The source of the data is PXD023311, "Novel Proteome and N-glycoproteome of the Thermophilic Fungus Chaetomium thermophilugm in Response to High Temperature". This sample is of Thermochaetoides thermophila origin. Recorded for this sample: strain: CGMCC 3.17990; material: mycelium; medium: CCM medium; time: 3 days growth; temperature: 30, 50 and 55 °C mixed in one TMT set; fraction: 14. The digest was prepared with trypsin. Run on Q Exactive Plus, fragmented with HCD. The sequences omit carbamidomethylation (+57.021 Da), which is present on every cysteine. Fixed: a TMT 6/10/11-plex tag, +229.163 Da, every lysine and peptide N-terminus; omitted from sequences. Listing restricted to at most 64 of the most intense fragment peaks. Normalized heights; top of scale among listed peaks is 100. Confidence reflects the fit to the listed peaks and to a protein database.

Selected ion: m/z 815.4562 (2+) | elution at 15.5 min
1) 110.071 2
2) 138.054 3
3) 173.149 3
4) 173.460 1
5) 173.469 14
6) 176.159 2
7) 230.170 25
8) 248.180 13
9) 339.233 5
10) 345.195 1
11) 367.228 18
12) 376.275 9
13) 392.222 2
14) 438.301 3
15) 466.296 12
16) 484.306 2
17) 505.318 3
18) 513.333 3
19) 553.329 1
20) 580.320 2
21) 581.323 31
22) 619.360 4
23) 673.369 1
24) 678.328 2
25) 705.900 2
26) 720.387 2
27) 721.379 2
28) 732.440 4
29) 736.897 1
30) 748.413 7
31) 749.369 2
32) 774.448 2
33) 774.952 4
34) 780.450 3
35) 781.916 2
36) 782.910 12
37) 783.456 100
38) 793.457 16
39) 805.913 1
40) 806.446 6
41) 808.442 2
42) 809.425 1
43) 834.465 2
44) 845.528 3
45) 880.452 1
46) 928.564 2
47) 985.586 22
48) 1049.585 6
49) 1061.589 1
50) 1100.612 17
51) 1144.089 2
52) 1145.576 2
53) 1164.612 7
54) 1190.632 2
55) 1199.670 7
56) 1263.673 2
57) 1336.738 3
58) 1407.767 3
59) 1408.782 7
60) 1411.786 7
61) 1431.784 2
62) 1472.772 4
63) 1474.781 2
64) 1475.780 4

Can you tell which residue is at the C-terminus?
It is lysine (K).

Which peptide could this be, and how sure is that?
{"HVN[Deamidated]GM[Oxidation]LLNEK": 0.99}

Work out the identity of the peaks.
imm H = 110.071; tag ion = 230.170; a_1 = 339.233; b_1 = 367.228; y_1 = 376.275; a_2 = 438.301; b_2 = 466.296; y_2 = 505.318; a_3 = 553.329; b_3 = 581.323; y_3 = 619.360; b_5-CH4SO = 721.379; y_4 = 732.440; precursor-CH4SO 2+ = 783.456; precursor-H2O 2+ = 806.446; b_6-CH4SO = 834.465; y_5 = 845.528; b_6-H2O = 880.452; y_6-CH4SO = 928.564; y_7-CH4SO = 985.586; y_7 = 1049.585; b_8-CH4SO = 1061.589; y_8-CH4SO = 1100.612; y_8 = 1164.612; b_9-CH4SO = 1190.632; y_9 = 1263.673

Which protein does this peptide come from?
Polyadenylate-binding protein (CTHT_0042990, G0SAP2, Chaetomium thermophilum), residues 215 to 224.

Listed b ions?
b1, b2 and b3.